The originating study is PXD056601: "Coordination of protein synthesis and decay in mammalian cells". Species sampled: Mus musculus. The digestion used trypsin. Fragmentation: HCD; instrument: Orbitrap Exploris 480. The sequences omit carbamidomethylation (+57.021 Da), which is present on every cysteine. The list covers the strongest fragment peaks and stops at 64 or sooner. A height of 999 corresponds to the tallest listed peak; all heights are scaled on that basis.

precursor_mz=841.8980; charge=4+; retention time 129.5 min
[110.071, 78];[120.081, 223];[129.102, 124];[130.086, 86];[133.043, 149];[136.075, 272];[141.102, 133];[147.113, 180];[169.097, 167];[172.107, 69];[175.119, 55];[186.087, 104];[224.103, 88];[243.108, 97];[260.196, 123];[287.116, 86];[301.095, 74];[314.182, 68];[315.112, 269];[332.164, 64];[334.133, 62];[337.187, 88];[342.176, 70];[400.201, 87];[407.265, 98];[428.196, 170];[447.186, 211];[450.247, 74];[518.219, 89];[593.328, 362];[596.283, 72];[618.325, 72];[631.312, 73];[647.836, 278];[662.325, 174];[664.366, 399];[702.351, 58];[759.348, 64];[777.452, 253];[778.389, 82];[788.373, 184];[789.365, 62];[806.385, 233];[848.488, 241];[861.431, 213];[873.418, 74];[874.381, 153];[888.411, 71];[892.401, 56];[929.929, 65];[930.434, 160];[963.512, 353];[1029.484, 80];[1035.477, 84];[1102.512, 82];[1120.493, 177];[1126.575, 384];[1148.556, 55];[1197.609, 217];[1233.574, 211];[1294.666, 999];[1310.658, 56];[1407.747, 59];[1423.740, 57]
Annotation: imm. F (120.08), y5 (662.33), y8 (930.43), b8-18 (874.38), imm. C(cam) (133.04), y20^2 (1102.51), imm. H (110.07), y7 (873.42), y3 (450.25), b3-18 (301.10), y17^2 (929.93), y6-17 (759.35), b8 (892.40), y1 (175.12)
Proposed peptide: ASCPSLEFVGLMTIGSFGHDLSQGPNPDFQR (confidence 0.90)
Mods: only the fixed ones | Theoretical neutral mass: 3363.5652 Da | Precursor error: -0.7 ppm | Share of listed intensity explained: 15% | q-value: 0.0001 | Measured neutral mass: 3363.563 Da | Order taken from the database: A1-F8, V9-L11, M12-I14, G15-Q23, P25-N26, P27-D28, F29-Q30